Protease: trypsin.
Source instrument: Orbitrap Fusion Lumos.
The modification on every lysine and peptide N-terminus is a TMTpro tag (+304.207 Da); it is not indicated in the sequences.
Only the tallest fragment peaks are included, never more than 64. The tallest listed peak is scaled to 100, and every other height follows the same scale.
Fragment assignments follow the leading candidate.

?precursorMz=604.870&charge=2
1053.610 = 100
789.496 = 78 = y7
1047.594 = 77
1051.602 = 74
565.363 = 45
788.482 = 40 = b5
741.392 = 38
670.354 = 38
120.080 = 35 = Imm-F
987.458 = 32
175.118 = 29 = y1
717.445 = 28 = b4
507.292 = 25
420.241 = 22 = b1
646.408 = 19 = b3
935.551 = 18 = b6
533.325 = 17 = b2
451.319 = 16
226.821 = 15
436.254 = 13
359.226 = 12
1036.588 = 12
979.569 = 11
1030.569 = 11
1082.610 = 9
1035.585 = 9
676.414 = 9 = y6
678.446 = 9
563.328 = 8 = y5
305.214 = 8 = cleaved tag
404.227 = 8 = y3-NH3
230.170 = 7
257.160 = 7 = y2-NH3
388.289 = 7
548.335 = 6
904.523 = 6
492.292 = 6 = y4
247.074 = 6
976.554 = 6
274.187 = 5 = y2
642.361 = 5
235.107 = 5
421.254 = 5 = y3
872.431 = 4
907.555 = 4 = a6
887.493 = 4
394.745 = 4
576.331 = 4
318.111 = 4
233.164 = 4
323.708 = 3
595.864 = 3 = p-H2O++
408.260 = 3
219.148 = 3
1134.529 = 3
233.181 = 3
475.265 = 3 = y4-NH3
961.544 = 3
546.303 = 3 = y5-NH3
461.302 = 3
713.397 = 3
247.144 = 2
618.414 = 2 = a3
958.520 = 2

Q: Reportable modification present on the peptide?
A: Nope.

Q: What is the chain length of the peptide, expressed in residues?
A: The peptide has 8 residues.

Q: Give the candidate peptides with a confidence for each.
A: DIIAAFVR (near certain, 99%)

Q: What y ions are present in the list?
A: y1, y2, y3, y4, y5, y6 and y7.

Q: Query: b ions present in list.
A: b1, b2, b3, b4, b5 and b6.